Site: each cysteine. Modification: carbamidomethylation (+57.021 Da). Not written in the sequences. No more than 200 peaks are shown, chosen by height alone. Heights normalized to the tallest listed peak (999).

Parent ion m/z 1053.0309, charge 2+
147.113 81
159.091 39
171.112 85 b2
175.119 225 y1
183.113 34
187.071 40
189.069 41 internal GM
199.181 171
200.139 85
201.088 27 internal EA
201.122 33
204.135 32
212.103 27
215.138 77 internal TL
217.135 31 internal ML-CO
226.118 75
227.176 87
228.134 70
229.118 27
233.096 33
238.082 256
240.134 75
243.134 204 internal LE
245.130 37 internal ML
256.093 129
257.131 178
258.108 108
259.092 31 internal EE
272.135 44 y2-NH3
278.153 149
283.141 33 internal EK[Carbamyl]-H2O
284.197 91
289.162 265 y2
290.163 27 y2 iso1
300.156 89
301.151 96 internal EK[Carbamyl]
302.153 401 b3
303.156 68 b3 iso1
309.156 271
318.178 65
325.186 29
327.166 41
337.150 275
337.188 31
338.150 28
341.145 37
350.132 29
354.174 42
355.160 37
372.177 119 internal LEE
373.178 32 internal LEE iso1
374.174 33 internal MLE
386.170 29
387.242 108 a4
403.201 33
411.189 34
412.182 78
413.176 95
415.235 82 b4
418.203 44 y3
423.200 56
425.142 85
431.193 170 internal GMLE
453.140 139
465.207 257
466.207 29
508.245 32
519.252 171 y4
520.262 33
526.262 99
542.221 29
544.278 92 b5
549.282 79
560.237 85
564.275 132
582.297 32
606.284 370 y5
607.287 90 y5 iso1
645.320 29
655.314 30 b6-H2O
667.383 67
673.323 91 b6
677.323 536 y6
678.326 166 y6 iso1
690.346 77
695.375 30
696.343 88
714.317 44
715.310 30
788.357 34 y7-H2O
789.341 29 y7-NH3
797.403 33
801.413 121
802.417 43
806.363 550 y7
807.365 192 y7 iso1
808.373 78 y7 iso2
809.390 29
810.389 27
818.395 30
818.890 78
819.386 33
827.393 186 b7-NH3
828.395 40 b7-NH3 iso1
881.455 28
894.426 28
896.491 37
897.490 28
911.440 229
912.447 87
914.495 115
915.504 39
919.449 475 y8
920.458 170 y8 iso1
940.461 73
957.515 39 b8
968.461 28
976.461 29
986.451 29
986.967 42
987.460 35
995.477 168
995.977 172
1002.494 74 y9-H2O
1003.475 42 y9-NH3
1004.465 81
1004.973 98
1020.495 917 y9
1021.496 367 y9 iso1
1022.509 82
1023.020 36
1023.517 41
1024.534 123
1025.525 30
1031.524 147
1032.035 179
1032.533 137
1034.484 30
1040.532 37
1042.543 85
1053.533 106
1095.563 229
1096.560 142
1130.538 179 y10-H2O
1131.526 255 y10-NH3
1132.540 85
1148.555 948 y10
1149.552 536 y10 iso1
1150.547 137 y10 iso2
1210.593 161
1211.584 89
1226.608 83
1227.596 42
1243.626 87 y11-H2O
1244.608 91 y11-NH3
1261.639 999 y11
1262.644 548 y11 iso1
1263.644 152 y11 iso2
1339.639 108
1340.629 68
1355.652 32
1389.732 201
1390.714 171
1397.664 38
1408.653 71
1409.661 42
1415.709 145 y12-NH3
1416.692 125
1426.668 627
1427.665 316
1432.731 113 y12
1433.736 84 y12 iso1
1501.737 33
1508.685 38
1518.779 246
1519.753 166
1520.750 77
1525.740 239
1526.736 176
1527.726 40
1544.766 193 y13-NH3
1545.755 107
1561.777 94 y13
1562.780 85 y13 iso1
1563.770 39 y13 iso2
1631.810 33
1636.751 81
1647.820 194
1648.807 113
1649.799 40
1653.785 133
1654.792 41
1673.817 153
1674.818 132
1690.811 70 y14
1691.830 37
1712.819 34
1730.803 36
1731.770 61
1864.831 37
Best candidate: IGMLEEK[Carbamyl]LQTLEASTENR
Conf.: high, 90%
Modifications: carbamylation on K7 | Backbone bonds with an ion: 16 of 17 | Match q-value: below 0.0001 | Source protein: Coronin (DPMN_178952, A0A9D4EDQ1) | Position in protein: 526-543 | Taxon: Dreissena polymorpha | Measured neutral mass: 2104.047 Da

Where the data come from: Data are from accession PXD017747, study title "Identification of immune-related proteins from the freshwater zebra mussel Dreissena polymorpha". The sample under study is from Dreissena polymorpha. The proteins underwent trypsin digestion. Instrument used: Q Exactive HF.